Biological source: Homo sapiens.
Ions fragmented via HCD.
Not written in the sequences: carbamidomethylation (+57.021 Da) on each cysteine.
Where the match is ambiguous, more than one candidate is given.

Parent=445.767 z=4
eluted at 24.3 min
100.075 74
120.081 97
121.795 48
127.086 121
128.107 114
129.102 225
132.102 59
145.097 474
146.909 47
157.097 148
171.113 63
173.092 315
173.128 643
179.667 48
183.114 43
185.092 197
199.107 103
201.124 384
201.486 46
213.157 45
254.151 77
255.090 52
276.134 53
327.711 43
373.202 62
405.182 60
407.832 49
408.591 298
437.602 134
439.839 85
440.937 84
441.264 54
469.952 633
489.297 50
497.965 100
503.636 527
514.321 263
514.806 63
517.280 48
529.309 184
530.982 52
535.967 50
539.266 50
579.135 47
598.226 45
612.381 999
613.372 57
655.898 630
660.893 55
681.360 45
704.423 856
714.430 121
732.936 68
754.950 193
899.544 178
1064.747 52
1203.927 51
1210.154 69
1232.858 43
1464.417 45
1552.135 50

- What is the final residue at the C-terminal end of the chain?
  T = threonine.

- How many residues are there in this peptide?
  18 amino acid residues.

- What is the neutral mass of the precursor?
  1779.039 Da, i.e. (m/z − 1.00728) × 4.

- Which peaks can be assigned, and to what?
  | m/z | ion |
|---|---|
| 529.309 | y_5 |
| 714.430 | y_7 |
| 899.544 | y_9 |
| 514.321 | y_10++ |
| 612.381 | y_12++ |
| 408.591 | y_12+++ |
| 655.898 | y_13++ |
| 437.602 | y_13+++ |
| 754.950 | y_15++ |
| 503.636 | y_15+++ |
| 173.092 | b_2 |
| 373.202 | b_4 |
| 441.264 | b_9++ |
| 704.423 | b_15++ |
| 469.952 | b_15+++ |
| 199.107 | y_2-H2O |
| 254.151 | b_3-H2O |
| 145.097 | a_2 |
| 129.102 | int VG-CO |
| 157.097 | int VG |
| 173.128 | int TV-CO |
| 183.114 | int TV-H2O |
| 185.092 | int PS |
| 201.124 | int TV |

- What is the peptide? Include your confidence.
  ATVTPSPVKGKGKVGRPT
How sure: 0.99

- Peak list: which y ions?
  y5, y7, y9, y10, y12, y13 and y15.

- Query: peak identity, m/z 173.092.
  That's b_2 at m/z 173.092, in other words the first 2 residues (AT), charge 1+.